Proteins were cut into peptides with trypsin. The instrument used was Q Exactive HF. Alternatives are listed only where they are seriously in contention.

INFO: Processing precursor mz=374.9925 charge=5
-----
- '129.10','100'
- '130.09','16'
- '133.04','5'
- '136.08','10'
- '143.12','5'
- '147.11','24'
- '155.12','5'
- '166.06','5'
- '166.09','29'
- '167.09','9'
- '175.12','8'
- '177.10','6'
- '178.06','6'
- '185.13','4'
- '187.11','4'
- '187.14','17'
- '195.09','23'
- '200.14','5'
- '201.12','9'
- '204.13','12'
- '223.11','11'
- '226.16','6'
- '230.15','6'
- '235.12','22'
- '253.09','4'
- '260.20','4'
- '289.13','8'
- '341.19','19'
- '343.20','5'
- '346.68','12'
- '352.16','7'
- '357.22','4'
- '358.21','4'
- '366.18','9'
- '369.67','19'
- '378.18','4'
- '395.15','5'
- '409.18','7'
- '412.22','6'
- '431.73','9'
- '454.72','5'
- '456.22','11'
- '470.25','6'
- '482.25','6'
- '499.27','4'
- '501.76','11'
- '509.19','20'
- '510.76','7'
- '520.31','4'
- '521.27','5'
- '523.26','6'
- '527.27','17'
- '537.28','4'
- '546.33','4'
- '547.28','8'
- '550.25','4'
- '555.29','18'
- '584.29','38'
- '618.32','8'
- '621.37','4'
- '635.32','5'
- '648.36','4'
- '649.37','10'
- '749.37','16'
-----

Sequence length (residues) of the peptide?
Its length is 17 residues.

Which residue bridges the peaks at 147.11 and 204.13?
Observed 57.02, residue mass 57.02, matched to glycine (G).

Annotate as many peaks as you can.
- 147.11: y1 +K
- 204.13: y2 +G
- 341.19: y3 +H
- 456.22: y4 +D
- 555.29: y5 +V
- 346.68: y6++ +H
- 749.37: y7 +G
- 431.73: y8++ +I
- 482.25: y9++ +T
- 510.76: y10++ +G
- 230.15: b2 +TK
- 369.67: b6++
- 454.72: b8++ +IG
- 129.10: y1-H2O
- 130.09: y1-NH3
- 187.11: y2-NH3
- 537.28: y5-H2O
- 366.18: y7-H2O++
- 501.76: y10-H2O++
- 395.15: internal PHC(+57.02)
- 409.18: internal GHVD
- 509.19: internal PHC(+57.02)N
- 133.04: imm C(cam)

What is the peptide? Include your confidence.
1. TKPHC(+57.02)NIGTIGHVDHGK (near certain, 99%)

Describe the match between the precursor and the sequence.
A theoretical m/z of 374.9926 puts the error at -0.4 ppm.